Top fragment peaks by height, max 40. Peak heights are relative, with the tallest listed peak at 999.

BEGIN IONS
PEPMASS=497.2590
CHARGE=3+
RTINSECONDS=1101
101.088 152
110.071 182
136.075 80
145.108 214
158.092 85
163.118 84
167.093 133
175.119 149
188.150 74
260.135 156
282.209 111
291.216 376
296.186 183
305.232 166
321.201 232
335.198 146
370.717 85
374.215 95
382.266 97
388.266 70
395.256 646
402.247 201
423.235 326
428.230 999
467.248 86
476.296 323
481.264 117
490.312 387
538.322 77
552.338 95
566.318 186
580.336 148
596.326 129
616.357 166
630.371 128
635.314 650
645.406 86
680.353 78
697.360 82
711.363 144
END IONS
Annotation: 175.119 [y1], 423.235 [y3], 635.314 [y5], 260.135 [b1], 335.198 [b3++], 370.717 [b4++], 428.230 [b5++], 158.092 [y1-NH3], 596.326 [internal-K(itraq4)HAD], 110.071 [immonium H], 145.108 [tag ion]
Putative IDs:
1) (itraq4)-DK(itraq4)HADPDFTR, probability 99%
Molecular formula: C59[13C]6H100N18[15N]2O20
Calculated monoisotopic mass: 1488.7565 Da
Error: -0.9 ppm
Bond coverage: 6 of 9
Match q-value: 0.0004
Protein's organism: Homo sapiens

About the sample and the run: Material from Homo sapiens was analysed. Recorded for this sample: material: brain vessel tissue; groups in itraq mix: control and three intracranial aneurysm subgroups (pooled). The proteins underwent trypsin digestion. Instrument used: LTQ Orbitrap. Fragmentation used: HCD.